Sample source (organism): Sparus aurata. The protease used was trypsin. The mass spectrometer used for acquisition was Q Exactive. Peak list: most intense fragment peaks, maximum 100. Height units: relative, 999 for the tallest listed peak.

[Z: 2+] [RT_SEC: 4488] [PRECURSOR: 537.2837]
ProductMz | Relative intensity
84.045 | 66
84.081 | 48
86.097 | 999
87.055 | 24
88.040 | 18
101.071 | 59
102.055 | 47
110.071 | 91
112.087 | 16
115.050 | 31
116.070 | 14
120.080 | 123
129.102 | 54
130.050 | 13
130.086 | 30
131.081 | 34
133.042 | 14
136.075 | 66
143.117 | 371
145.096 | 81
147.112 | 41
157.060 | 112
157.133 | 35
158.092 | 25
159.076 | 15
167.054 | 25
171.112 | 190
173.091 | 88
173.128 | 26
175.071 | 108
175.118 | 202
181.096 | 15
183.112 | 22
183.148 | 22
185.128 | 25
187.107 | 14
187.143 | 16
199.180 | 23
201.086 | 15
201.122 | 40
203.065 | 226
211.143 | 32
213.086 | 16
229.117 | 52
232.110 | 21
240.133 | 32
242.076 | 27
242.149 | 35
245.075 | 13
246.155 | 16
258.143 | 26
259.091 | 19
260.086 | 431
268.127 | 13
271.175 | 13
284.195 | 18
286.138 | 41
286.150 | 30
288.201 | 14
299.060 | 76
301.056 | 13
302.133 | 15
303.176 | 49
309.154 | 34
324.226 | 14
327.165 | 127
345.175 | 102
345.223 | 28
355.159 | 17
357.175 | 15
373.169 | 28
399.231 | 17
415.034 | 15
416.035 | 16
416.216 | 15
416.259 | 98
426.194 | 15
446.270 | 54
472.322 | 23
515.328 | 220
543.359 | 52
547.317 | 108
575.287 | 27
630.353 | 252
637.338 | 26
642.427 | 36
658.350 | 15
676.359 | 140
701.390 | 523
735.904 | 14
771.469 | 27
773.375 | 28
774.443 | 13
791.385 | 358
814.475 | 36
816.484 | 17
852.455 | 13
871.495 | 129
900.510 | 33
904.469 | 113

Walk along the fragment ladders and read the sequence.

For precursor m/z 537.2837 and charge 2+: neutral mass 1072.553 Da.

y ladder, starting at 19.018 for water plus a proton, read from the C-terminus:
y1 175.118: +156.100 = R
y2 303.176: +128.058 = Q
y3 416.259: +113.083 = L/I
y4 515.328: +99.069 = V
y5 630.353: +115.025 = D
y6 701.390: +71.037 = A
y7 814.475: +113.085 = L/I
y8 871.495: +57.020 = G
Remainder from the last y ion to MH+: 202.07 = a gap consistent with A + M, or D + S

Beginning at a proton (1.007), read the b ions from the N-terminus:
b2 203.065: +202.058 = a gap consistent with A + M, or D + S
b3 260.086: +57.021 = G
b4 373.169: +113.083 = L/I

Combined: (202.058 Da)GLADVLQR. These steps give only the mass of each gap. L stands for leucine or isoleucine, which have the same mass.

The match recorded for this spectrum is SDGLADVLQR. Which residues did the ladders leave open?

202.058 Da is SD, whose residues add up to 202.059.
Its calculated mass is 1072.551 Da, and the precursor gives 1072.553.

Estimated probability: 99%
Fragment annotation:
175.118 y1
303.176 y2
416.259 y3
515.328 y4
630.353 y5
701.390 y6
814.475 y7
871.495 y8
203.065 b2
260.086 b3
373.169 b4
158.092 y1-NH3
286.150 y2-NH3
399.231 y3-NH3
242.076 b3-H2O
355.159 b4-H2O
426.194 b5-H2O
175.071 a2
345.175 a4
143.117 GL-CO internal
157.133 LA-CO internal
171.112 GL internal
185.128 LA internal
242.149 LQ internal
286.138 DGL internal
357.175 DGLA internal
84.045 imm. Q-NH3
86.097 imm. L/I
88.040 imm. D
101.071 imm. Q
112.087 imm. R-NH3